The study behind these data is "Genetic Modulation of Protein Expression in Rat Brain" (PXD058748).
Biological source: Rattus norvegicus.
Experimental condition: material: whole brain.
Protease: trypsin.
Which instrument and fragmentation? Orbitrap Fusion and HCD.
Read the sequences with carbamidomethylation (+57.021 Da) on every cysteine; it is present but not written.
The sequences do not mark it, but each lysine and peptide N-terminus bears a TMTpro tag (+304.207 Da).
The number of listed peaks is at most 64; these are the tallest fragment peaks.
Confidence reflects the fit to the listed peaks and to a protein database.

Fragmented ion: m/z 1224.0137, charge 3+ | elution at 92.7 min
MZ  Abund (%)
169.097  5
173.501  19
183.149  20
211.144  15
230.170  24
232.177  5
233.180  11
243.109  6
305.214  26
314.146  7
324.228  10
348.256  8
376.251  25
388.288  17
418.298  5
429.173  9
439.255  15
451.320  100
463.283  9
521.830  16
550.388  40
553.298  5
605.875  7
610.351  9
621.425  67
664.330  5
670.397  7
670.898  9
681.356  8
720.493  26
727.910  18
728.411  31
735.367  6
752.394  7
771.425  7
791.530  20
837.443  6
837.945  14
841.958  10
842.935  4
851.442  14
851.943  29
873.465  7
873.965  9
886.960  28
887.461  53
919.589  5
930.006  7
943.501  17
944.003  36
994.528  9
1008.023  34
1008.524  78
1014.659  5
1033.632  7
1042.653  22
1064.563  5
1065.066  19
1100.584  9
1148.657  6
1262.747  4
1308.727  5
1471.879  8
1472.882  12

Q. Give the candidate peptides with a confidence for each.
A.
* ASFKPAEDSCALELAPILDNQAVAVK | confident

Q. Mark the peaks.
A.
- 169.097: int. PA
- 183.149: int. PI-CO
- 211.144: int. PI
- 243.109: int. NQ
- 305.214: tag ion
- 314.146: int. NQA
- 324.228: int. PIL
- 348.256: a1
- 376.251: b1
- 429.173: int. DNQA
- 439.255: int. PILD
- 451.320: y1
- 463.283: b2
- 521.830: b4 2+
- 550.388: y2
- 553.298: int. PILDN
- 605.875: b6 2+
- 610.351: b3
- 621.425: y3
- 670.397: b7 2+
- 670.898: b7 2+ isotope
- 681.356: int. PILDNQ
- 720.493: y4
- 727.910: b8 2+
- 728.411: b8 2+ isotope
- 771.425: b9 2+
- 791.530: y5
- 842.935: b10-NH3 2+
- 851.442: b10 2+
- 851.943: b10 2+ isotope
- 886.960: b11 2+
- 887.461: b11 2+ isotope
- 919.589: y6
- 943.501: b12 2+
- 944.003: b12 2+ isotope
- 1008.023: b13 2+
- 1008.524: b13 2+ isotope
- 1014.659: a4
- 1033.632: y7
- 1042.653: b4
- 1064.563: b14 2+
- 1148.657: y8
- 1471.879: y11
- 1472.882: y11 isotope

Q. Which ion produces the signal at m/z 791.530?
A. Identity of m/z 791.530: y5 - the last 5 residues (AVAVK), charge 1+.